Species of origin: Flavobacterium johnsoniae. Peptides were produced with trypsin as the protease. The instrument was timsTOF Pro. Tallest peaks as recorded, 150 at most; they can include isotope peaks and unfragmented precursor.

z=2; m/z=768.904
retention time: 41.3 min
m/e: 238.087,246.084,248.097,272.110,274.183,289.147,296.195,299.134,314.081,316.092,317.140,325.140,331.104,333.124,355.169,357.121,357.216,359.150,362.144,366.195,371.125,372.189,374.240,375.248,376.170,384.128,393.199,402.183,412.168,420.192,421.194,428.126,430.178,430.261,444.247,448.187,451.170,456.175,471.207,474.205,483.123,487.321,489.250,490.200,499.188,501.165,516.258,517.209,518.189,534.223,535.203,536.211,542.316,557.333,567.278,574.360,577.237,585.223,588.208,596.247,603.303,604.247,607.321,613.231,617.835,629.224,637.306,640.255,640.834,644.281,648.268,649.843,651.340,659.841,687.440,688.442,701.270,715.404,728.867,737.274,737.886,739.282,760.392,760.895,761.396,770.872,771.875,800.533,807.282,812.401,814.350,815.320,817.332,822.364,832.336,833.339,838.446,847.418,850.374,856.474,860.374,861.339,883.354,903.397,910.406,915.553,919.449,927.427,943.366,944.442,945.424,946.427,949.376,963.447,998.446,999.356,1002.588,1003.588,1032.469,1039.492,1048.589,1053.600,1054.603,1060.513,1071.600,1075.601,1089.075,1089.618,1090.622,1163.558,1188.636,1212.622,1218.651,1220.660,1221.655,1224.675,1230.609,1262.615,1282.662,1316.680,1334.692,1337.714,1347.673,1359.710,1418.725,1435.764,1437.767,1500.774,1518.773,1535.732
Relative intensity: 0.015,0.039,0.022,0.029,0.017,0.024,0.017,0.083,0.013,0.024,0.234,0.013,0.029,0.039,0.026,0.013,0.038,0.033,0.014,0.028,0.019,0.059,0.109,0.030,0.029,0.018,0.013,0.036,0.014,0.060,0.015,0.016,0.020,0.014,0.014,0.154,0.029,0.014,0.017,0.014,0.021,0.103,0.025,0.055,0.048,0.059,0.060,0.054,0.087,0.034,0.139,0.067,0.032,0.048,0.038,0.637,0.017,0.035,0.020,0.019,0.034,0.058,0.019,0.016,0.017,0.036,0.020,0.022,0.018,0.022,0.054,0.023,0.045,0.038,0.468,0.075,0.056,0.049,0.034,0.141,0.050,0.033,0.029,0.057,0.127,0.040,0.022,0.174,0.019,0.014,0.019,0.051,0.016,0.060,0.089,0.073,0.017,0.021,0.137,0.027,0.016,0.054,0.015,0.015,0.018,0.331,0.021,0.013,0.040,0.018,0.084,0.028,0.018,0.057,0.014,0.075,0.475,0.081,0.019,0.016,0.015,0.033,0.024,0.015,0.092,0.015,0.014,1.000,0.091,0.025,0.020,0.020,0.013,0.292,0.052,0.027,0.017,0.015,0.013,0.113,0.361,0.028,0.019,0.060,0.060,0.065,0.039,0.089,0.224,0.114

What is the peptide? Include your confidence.
TTNMSSDIISLNIK, probability 99%

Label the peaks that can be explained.
a3 289.147, b3-H2O 299.134, b3 317.140, int. NMS 333.124, y3-NH3 357.216, y3 374.240, a4 420.192, a4 M+1 421.194, b4-H2O 430.178, b4 448.187, y4 487.321, b5-H2O 517.209, b5-NH3 518.189, y5-NH3 557.333, y5 574.360, b6-H2O 604.247, y6 687.440, y6 M+1 688.442, b7 737.274, precursor-NH3^2+ 760.392, y7 800.533, a8 822.364, b8-H2O 832.336, b8-H2O M+1 833.339, b8 850.374, y8 915.553, b9-H2O 945.424, b9-H2O M+1 946.427, b9 963.447, y9 1002.588, y9 M+1 1003.588, b10-H2O 1032.469, y10-H2O 1071.600, y10 1089.618, y10 M+1 1090.622, b11 1163.558, y11 1220.660, y11 M+1 1221.655, y12-H2O 1316.680, y12 1334.692, y13-NH3 1418.725, y13 1435.764

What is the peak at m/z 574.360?
The signal at m/z 574.360 corresponds to y5, namely the last 5 residues (SLNIK), charge 1+.

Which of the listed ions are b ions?
b3, b4, b7, b8, b9 and b11.

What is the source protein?
DUF3570 domain-containing protein (Fjoh_3759, A5FDE8), residues 379 to 392.